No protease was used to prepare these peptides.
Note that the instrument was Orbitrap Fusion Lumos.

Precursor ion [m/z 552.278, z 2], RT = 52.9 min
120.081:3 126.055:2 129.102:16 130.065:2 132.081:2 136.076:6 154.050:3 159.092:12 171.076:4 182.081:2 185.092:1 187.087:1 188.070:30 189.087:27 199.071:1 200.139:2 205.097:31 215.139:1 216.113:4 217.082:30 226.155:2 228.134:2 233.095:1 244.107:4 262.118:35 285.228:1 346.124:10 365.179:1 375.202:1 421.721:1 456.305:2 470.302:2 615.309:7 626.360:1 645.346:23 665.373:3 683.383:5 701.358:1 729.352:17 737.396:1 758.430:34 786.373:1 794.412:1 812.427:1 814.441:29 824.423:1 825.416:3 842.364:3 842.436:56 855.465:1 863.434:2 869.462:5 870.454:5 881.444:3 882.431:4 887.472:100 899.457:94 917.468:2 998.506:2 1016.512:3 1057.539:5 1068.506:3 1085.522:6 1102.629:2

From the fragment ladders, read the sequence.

In neutral form, the 2+ precursor at m/z 552.278 has a mass of 1102.541 Da.

y series (read from the C-terminus; start 19.018, water plus a proton):
y1 205.097: +186.079 = W
y2 262.118: +57.021 = G
y3 375.202: +113.084 = L/I
y5 645.346: +270.144 = a gap that may be N + R (this step gives no order)
y6 758.430: +113.084 = L/I
y7 887.472: +129.042 = E
y8 1016.512: +129.040 = E
From the last y ion to the whole peptide (MH+): 87.04 = S

Reading the b ions from the N-terminus, with a proton (1.007) as the start:
b2 217.082: +216.075 = a gap that may be C + L/I, or D + T, or E + S (this step gives no order)
b3 346.124: +129.042 = E
b5 615.309: +269.185 = a gap that may be L/I + R (this step gives no order)
b6 729.352: +114.043 = N
b7 842.436: +113.084 = L/I
b8 899.457: +57.021 = G
The gap from the last b ion to the whole peptide (MH+, less water) is 186.08, which corresponds to W

The complement of y 645.346 lies 156.10 from b 615.309: R

Calculated mass 1102.541 Da; matched peptide SEELRNLGW. Note that the steps do not separate L from I.

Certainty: 99%
Peak annotations: 159.092 = Imm-W, 187.087 = y1-18, 189.087 = a2, 199.071 = b2-18, 200.139 = internal NL-28, 205.097 = y1, 217.082 = b2, 228.134 = internal NL, 244.107 = y2-18, 262.118 = y2, 346.124 = b3, 365.179 = b6^2+, 375.202 = y3, 421.721 = b7^2+, 615.309 = b5, 645.346 = y5, 701.358 = a6, 729.352 = b6, 758.430 = y6, 814.441 = a7, 824.423 = b7-18, 825.416 = b7-17, 842.436 = b7, 869.462 = y7-18, 881.444 = b8-18, 882.431 = b8-17, 887.472 = y7, 899.457 = b8, 998.506 = y8-18, 1016.512 = y8